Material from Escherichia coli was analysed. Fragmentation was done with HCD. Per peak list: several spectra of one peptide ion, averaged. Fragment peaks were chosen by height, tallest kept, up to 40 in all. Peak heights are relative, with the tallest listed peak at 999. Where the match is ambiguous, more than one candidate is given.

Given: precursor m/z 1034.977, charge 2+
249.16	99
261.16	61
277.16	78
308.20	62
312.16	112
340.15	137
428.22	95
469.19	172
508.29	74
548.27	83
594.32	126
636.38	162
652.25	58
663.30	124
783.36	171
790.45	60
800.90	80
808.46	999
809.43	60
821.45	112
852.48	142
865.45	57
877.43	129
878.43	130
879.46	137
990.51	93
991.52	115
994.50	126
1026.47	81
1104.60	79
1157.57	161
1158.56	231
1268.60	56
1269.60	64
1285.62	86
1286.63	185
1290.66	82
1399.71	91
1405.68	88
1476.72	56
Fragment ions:
508.29,y4
636.38,y5
879.46,y8
994.50,y9
1157.57,y10
1285.62,y11
800.90,y14++
340.15,b3
469.19,b4
1268.60,y11-NH3
312.16,a3
1026.47,prec-NH3++
249.16,int. IY-CO
277.16,int. IY
1158.56,y10 isotope
1269.60,y11-NH3 isotope
Sequence: Q(pyro)DIESN(deam)LQYDAGDKGIYR (good)
Formula: C89H133N23O34
Share of listed intensity explained: 36%
Bonds covered: 8 of 17